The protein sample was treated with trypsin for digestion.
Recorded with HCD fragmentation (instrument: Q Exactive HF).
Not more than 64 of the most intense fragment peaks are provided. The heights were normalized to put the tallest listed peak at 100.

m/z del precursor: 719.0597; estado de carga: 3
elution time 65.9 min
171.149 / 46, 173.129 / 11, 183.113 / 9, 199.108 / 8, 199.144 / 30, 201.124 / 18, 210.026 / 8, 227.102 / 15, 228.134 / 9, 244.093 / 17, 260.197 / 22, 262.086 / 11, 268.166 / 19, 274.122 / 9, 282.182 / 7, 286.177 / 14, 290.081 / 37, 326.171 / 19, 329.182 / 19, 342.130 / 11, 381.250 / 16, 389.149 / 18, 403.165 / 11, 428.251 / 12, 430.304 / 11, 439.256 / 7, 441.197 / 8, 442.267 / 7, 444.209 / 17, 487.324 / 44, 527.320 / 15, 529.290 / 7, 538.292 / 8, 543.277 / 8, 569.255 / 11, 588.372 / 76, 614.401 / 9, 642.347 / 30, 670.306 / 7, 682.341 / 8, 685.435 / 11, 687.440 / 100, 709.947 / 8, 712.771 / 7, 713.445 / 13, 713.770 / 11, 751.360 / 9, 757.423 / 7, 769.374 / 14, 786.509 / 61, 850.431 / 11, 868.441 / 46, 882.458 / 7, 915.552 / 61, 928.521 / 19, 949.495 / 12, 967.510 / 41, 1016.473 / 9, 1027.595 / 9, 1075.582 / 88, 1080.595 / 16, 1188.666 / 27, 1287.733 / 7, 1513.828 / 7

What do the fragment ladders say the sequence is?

The precursor ion (m/z 719.0597, charge 3+) has a neutral mass of 2154.157 Da.

y ladder (C-terminus first), start = water + proton (19.018):
y2 260.197: +241.179 = a gap that fits K + L/I (order open)
y4 430.304: +170.107 = a gap that fits A + V, or G + L/I (order open)
y5 487.324: +57.020 = G
y6 588.372: +101.048 = T
y7 687.440: +99.068 = V
y8 786.509: +99.069 = V
y9 915.552: +129.043 = E
y10 1075.582: +160.030 = C(+57.02)
y11 1188.666: +113.084 = L/I
y12 1287.733: +99.067 = V
y14 1513.828: +226.095 = a gap that fits E + P (order open)
Taking the last y ion from MH+ leaves 641.34 = a gap (residues unknown)

b series, reading in from the N-terminus, initial value a proton (1.007):
b2 199.144: +198.137 = perhaps V + V
b3 286.177: +87.033 = S
b5 527.320: +241.143 = a gap that fits L/I + Q (order open)
b6 642.347: +115.027 = D
b8 868.441: +226.094 = a gap that fits E + P (order open)
b9 967.510: +99.069 = V
b10 1080.595: +113.085 = L/I

Reading, N- to C-terminus: (198.137 Da)S(241.143 Da)D(226.094 Da)VLC[Carbamidomethyl]EVVTG(170.107 Da)(241.179 Da) (unresolved stretches are given as masses). Read L as L or I.

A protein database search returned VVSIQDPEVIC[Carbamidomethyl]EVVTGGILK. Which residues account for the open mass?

198.137 Da is VV, whose residues add up to 198.137.
241.143 Da is IQ, whose residues add up to 241.143.
226.094 Da is PE, whose residues add up to 226.095.
170.107 Da is GI, whose residues add up to 170.106.
241.179 Da is LK, whose residues add up to 241.179.
Total: 2154.161 Da calculated, 2154.157 Da from the precursor.

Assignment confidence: 99%
Fragment assignments: {"y2": 260.20, "y4": 430.30, "y5": 487.32, "y6": 588.37, "y7": 687.44, "y8": 786.51, "y9": 915.55, "y10": 1075.58, "y10²⁺": 538.29, "y11": 1188.67, "y12": 1287.73, "y14": 1513.83, "y14²⁺": 757.42, "b2": 199.14, "b3": 286.18, "b5": 527.32, "b6": 642.35, "b8": 868.44, "b9": 967.51, "b10": 1080.60, "y10-H2O²⁺": 529.29, "b3-H2O": 268.17, "b4-H2O": 381.25, "b8-H2O": 850.43, "b9-H2O": 949.50, "a2": 171.15, "internal SI-CO": 173.13, "internal SI-H2O": 183.11, "internal PE-CO": 199.11, "internal SI": 201.12, "internal PE": 227.10, "internal GGI": 228.13, "internal QD": 244.09, "internal C[Carbamidomethyl]E-CO": 262.09, "internal IC[Carbamidomethyl]": 274.12, "internal C[Carbamidomethyl]E": 290.08, "internal PEV": 326.17, "internal SIQ": 329.18, "internal DPE": 342.13, "internal C[Carbamidomethyl]EV": 389.15, "internal IC[Carbamidomethyl]E": 403.17, "internal VSIQ": 428.25, "internal PEVI": 439.26, "internal DPEV": 441.20, "internal SIQD": 444.21}